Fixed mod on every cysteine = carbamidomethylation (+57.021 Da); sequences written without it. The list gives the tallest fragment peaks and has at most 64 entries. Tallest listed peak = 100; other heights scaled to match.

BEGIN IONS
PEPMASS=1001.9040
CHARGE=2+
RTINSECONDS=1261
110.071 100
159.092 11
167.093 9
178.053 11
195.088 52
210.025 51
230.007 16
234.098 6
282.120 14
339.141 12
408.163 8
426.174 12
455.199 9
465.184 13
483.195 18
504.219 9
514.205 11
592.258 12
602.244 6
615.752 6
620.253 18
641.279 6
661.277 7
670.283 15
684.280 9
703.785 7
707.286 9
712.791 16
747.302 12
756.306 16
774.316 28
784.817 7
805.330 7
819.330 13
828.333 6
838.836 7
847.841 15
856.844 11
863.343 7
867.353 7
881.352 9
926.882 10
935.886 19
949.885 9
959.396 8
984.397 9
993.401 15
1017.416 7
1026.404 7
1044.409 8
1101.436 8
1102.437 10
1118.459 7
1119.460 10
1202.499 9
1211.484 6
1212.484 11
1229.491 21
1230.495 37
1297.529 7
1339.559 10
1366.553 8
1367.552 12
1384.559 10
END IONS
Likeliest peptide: HGSGSGHSSSYGQHGSGSGWS
Confidence: 99%
Modifications: none
Elemental formula: C81H111N29O32
Monoisotopic mass: 2001.7950 Da
Mass error: -0.8 ppm
Bond coverage: 12 of 20
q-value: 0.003
Taxon: Homo sapiens
Residues whose order the peaks leave open: H1-G2, G15-S21
Ion assignments: 110.071 imm(H), 159.092 imm(W), 167.093 a2+, 195.088 b2+, 282.120 b3+, 339.141 b4+, 408.163 b5-H2O+, 426.174 b5+, 455.199 a6+, 465.184 b6-H2O+, 483.195 b6+, 592.258 a7+, 602.244 b7-H2O+, 620.253 b7+, 707.286 b8+, 756.306 y8-H2O+, 774.316 y8+, 863.343 b10-H2O+, 881.352 b10+, 959.396 y10+, 1026.404 b11-H2O+, 1044.409 b11+, 1101.436 b12+, 1102.437 b12+ M+1, 1211.484 b13-H2O+, 1229.491 b13+, 1366.553 b14+, 1367.552 b14+ M+1

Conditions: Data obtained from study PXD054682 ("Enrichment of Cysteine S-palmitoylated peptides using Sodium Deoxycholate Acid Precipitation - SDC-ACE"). Organisms in this study: Acyrthosiphon pisum and Mus musculus. Experimental condition: material: tissue membrane protein fraction (pooled TMT mix of six tissues); tmt channels: kidney, heart, brain, liver, brown adipose tissue, white adipose tissue (2 replicates each), tissue mixture; extract: SDC-ACE enriched de-palmitoylated peptides; method: TMTpro labelling, high pH RP fractionation, Orbitrap Exploris 480, HCD; fraction: high pH fraction 01. The digesting enzyme was trypsin. The spectra were recorded with HCD fragmentation.